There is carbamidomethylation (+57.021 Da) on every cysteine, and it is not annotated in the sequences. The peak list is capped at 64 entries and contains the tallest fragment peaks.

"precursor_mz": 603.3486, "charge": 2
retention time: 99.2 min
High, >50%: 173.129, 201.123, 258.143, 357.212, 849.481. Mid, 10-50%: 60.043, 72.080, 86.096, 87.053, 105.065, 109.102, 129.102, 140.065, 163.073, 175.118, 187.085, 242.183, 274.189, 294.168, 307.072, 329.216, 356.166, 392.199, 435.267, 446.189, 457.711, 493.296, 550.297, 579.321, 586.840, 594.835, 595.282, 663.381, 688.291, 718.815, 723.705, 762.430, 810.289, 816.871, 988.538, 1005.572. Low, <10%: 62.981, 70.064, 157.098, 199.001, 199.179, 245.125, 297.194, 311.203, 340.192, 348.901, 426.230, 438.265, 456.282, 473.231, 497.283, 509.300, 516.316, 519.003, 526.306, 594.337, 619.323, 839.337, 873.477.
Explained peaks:
mz,ion
173.129,a2
201.123,b2
849.481,y7
258.143,b3
357.212,b4
86.096,L/I immonium
1005.572,y9
329.216,a4
129.102,internal-GV-CO
550.297,y4
663.381,y5
72.080,V immonium
175.118,y1
435.267,y3
594.835,p-NH3^2+
988.538,y9-NH3
157.098,internal-GV
594.337,p-H2O^2+
426.230,b5-H2O
Top candidate: SLGVSVLDFIR, probability 99%
Mods: none; Chemical formula: C55H92N14O16; Precursor mass error: +0.9 ppm; Bonds covered: 7 of 10; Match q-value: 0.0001; Source protein: DUF2070 family protein (HFX_0620, I3R284); Position in protein: 241-251; Taxon: Haloferax mediterranei; Observed mass: 1204.683 Da

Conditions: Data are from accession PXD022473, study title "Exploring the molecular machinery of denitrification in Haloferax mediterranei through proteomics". Derived from Haloferax mediterranei ATCC 33500. Conditions of this sample: strain: R-4 (ATCC 33500); material: membrane fraction (detergent micelles); genotype: wild type; treatment: anaerobic with 50 mM nitrate (denitrifying); time: 6 days anaerobic incubation; medium: 20% salt water with 0.5% yeast extract; extract: Triton X-100 solubilised membrane proteins; method: reversed-phase peptide LC, positive ESI QTOF, Auto MS/MS. The protein sample was treated with trypsin for digestion. Fragmentation was done with CID.